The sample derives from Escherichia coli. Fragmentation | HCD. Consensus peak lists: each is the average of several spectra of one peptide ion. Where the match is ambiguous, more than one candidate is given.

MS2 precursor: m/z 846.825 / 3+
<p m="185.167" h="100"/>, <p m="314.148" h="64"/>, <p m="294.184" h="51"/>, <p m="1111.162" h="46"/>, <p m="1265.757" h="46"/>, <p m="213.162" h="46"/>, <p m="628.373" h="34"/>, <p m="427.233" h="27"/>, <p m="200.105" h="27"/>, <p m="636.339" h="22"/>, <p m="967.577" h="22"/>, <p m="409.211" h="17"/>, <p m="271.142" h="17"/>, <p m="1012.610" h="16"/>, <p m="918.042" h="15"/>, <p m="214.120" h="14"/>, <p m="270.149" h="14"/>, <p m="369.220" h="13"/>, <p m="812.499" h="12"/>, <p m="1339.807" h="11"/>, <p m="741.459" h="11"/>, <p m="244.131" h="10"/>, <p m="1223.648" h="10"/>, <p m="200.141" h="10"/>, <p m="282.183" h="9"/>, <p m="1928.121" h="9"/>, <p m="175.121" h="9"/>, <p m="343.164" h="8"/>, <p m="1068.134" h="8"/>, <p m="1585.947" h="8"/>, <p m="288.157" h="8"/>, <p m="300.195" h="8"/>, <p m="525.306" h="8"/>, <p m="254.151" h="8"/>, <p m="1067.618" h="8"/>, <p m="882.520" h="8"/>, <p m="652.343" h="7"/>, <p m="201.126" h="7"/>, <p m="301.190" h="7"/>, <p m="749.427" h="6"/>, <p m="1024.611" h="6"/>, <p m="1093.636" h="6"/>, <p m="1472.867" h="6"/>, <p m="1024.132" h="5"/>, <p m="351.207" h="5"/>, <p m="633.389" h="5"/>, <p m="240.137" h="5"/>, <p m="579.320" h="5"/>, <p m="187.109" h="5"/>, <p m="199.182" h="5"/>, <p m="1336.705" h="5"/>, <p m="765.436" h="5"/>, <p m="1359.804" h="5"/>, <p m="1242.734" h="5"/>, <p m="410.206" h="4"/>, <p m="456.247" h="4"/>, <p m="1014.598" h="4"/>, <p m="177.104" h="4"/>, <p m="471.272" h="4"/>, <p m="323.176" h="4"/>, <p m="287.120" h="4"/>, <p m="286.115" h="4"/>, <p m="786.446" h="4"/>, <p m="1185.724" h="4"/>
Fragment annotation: a2 185.167; internal VS 187.109; internal SL 201.126; b2 213.162; internal SSL-H2O 270.149; b3-H2O 282.183; internal SSL 288.157; y2 294.184; b3 300.195; internal GGID 343.164; b4-H2O 369.220; y3 409.211; y3 iso1 410.206; y5 579.320; y6 636.339; y7 749.427; y10-H2O 1014.598; y20-H2O++ 1067.618; y20-NH3++ 1068.134; y13 1339.807
Best hit: IVSSLVADIIM(cam)PPLGLLIGGIDFK
Estimated probability: 85%
Other candidates: IVSSLVAD(cam)IIMPPLGLLIGGIDFK, probability 5%
Molecular formula: C119H200N26O32S
Monoisotopic mass: 2537.4543 Da
Source protein: Large-conductance mechanosensitive channel (mscL, P0A742)
Location: 32-55
Protein's organism: Escherichia coli
Order taken from the database: I1-V2, S4-M11, P12-L17, G20-I21, F23-K24